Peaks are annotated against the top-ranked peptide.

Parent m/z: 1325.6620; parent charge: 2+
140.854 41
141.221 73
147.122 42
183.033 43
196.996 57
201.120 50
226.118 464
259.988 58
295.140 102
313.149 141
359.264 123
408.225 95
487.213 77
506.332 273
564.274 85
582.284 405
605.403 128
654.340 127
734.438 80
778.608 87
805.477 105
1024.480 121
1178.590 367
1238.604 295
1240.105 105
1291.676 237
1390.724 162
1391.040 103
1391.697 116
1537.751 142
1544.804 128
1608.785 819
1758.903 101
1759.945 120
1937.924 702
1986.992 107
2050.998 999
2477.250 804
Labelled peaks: 226.118 internal PQ | 295.140 internal SPQ-H2O | 313.149 internal SPQ | 359.264 y3 | 487.213 b5 | 506.332 y4 | 582.284 b6-H2O | 605.403 y5 | 654.340 internal PQSILD | 734.438 y6 | 805.477 y7 | 1024.480 b10-H2O | 1178.590 y10 | 1291.676 y11 | 1390.724 y12 | 1537.751 y13 | 1544.804 y14-CH4SO | 1758.903 y16-CH4SO | 1937.924 y17 | 2050.998 y18
Proposed peptides:
  SSPQSILDDVAM(ox)VLDEEAEVFIVK: very high, 99%
Chemical formula: C116H188N26O42S
Backbone bonds with an ion: 12 of 23
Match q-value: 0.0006
Source protein: RNA-binding protein 25 (RBM25, P49756)
Location: 802-825
Organism: Homo sapiens
Termini: one end was not made by the enzyme

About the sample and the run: Organism of origin: Homo sapiens. HCT116 cells, doxorubicin 1 µM and biotin 50 µM for 24 h, RIPA lysis, streptavidin bead enrichment of biotinylated proteins, on-bead trypsin digestion, label-free LC-MS/MS on Q Exactive (HCD). The sample: strain: HCT116; material: cells; treatment: doxorubicin and biotin; dose: doxorubicin 1 µM; biotin 50 µM; time: 24 h; medium: McCoy's 5A with dialyzed FBS; extract: streptavidin enrichment of biotinylated proteins. Enzymatic digestion was performed using trypsin. The mass spectrometer was Q Exactive. Multiply charged fragments may be listed at their singly charged m/z, since the data were charge-deconvoluted.